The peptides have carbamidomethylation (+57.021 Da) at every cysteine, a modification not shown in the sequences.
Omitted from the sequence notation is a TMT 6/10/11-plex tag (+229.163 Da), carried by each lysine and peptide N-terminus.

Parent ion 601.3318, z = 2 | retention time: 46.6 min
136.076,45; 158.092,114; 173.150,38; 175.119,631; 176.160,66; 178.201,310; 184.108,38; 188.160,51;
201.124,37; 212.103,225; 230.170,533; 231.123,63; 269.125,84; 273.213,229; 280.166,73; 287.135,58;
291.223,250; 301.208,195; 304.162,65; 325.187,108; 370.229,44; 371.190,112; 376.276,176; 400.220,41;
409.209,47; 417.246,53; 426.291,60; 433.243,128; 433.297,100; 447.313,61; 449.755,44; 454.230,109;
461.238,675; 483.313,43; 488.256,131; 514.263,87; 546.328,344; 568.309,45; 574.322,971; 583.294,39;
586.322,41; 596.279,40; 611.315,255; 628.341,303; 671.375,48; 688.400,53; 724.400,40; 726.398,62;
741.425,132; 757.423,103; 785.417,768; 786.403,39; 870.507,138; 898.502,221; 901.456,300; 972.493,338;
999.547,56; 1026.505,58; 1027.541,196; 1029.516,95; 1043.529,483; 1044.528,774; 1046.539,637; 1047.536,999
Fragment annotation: 175.119: y1, 304.162: y2, 417.246: y3, 628.341: y5, 741.425: y6, 901.456: y7, 301.208: b1, 461.238: b2, 574.322: b3, 671.375: b4, 785.417: b5, 898.502: b6, 1027.541: b7, 158.092: y1-NH3, 287.135: y2-NH3, 400.220: y3-NH3, 514.263: y4-NH3, 611.315: y5-NH3, 724.400: y6-NH3, 273.213: a1, 433.243: a2, 546.328: a3, 757.423: a5, 870.507: a6, 999.547: a7, 184.108: int. PN-CO, 212.103: int. PN, 325.187: int. LPN, 454.230: int. PNLE, 230.170: tag ion
Leading candidate: ACLPNLER [high, 99%]
Modified residues: only the fixed ones | Molecular formula: C48[13C]4H89N14[15N]O15S | Error: +0.2 ppm | Bonds covered: 7 of 7 | From protein: NADH-cytochrome b5 reductase 3 (Cyb5r3, Q9DCN2) | Protein positions: 283-290 | Species: Mus musculus | Measured neutral mass: 1200.649 Da

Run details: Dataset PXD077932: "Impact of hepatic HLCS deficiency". The sample material stems from Mus musculus. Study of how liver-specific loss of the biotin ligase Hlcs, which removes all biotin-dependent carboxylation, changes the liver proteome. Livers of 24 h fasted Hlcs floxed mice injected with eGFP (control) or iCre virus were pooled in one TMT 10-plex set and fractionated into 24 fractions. Conditions of this sample: run type: fraction series; material: liver; genotype: Hlcs floxed; time: 24 h fasted; tmt mix: eGFP-injected control and iCre-injected Hlcs liver knockout; fraction: 13. The protease used was trypsin. Spectra were acquired by HCD fragmentation; the instrument was Orbitrap Fusion Lumos.